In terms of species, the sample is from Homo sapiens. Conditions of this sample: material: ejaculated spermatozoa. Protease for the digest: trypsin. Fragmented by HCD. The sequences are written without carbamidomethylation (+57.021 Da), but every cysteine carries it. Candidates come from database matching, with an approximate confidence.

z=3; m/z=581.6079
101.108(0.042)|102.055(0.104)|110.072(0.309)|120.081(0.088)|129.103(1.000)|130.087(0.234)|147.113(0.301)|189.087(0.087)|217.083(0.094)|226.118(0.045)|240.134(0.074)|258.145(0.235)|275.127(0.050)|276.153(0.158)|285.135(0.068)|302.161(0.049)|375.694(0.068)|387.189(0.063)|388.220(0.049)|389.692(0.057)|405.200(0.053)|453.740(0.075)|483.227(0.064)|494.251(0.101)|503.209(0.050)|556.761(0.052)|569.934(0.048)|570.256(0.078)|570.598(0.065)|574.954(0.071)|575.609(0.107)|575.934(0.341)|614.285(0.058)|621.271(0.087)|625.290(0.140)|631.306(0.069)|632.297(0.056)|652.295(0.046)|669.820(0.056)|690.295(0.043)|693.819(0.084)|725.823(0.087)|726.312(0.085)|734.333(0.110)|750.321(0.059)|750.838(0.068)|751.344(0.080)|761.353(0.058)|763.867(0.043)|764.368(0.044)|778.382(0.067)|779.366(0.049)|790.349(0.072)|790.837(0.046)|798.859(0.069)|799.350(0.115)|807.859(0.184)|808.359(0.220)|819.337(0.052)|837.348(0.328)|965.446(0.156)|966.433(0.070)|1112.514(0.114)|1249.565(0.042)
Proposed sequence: KNNHHFKSESEEEK
Est. probability: 99%
PTMs: none | Formula: C73H111N23O27 | Monoisotopic mass: 1741.8020 Da | Precursor error: -0.1 ppm | Matched intensity: 86% | Organism: Homo sapiens
Ions assigned:
101.108(0.042) (a1+)|102.055(0.104) (imm(E))|110.072(0.309) (imm(H))|120.081(0.088) (imm(F))|129.103(1.000) (y1-H2O+)|130.087(0.234) (y1-NH3+)|147.113(0.301) (y1+)|189.087(0.087) (int SE-CO)|217.083(0.094) (int SE)|226.118(0.045) (b2-NH3+)|240.134(0.074) (?)|258.145(0.235) (y2-H2O+)|275.127(0.050) (int HH)|276.153(0.158) (y2+)|285.135(0.068) (int HF)|302.161(0.049) (?)|375.694(0.068) (?)|387.189(0.063) (y3-H2O+)|388.220(0.049) (?)|389.692(0.057) (b6++)|405.200(0.053) (y3+)|453.740(0.075) (b7++)|483.227(0.064) (y8++)|494.251(0.101) (b4+)|503.209(0.050) (int NNHH)|556.761(0.052) (y9++)|569.934(0.048) (?)|570.256(0.078) (?)|570.598(0.065) (?)|574.954(0.071) (?)|575.609(0.107) (parent-H2O+++)|575.934(0.341) (parent-NH3+++)|614.285(0.058) (b5-NH3+)|621.271(0.087) (y5+)|625.290(0.140) (y10++)|631.306(0.069) (b5+)|632.297(0.056) (?)|652.295(0.046) (?)|669.820(0.056) (b11++)|690.295(0.043) (?)|693.819(0.084) (y11++)|725.823(0.087) (b12-NH3++)|726.312(0.085) (?)|734.333(0.110) (b12++)|750.321(0.059) (y6+)|750.838(0.068) (y12++)|751.344(0.080) (y12++ isotope)|761.353(0.058) (b6-NH3+)|763.867(0.043) (?)|764.368(0.044) (?)|778.382(0.067) (b6+)|779.366(0.049) (?)|790.349(0.072) (b13-NH3++)|790.837(0.046) (?)|798.859(0.069) (b13++)|799.350(0.115) (y13-NH3++)|807.859(0.184) (y13++)|808.359(0.220) (y13++ isotope)|819.337(0.052) (y7-H2O+)|837.348(0.328) (y7+)|965.446(0.156) (y8+)|966.433(0.070) (?)|1112.514(0.114) (y9+)|1249.565(0.042) (y10+)